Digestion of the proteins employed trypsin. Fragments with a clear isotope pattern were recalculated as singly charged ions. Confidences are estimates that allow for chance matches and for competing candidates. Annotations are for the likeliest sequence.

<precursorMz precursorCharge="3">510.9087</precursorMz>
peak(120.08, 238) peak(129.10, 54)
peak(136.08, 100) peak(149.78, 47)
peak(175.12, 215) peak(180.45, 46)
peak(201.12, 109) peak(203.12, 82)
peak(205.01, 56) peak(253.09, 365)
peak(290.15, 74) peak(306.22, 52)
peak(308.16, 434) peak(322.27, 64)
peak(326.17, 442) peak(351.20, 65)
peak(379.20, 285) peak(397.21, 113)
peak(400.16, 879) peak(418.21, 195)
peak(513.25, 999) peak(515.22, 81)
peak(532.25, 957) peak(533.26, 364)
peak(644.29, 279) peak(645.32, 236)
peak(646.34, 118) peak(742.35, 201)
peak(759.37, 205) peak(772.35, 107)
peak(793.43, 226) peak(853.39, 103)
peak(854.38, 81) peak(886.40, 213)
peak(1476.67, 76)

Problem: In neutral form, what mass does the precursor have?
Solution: Neutral mass: 1529.704 Da; formula: (m/z − 1.00728) × 3.

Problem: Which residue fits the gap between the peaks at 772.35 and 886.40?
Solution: The peaks are 114.05 apart, matching asparagine (N) with residue mass 114.04.

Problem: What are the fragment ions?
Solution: 175.12 is y1 +R; 290.15 is y2 +D; 418.21 is y3 +Q; 532.25 is y4 +N; 645.32 is y5 +L; 759.37 is y6 +N; 253.09 is b2 +DH; 400.16 is b3 +F; 513.25 is b4 +I; 644.29 is b5 +M; 772.35 is b6 +Q; 886.40 is b7 +N; 515.22 is y4-NH3; 742.35 is y6-NH3; 120.08 is F immonium

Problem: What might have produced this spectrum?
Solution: DHFIMQNLNQDR, 99%

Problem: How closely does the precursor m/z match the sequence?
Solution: The computed m/z is 510.9088; the error is therefore -0.2 ppm.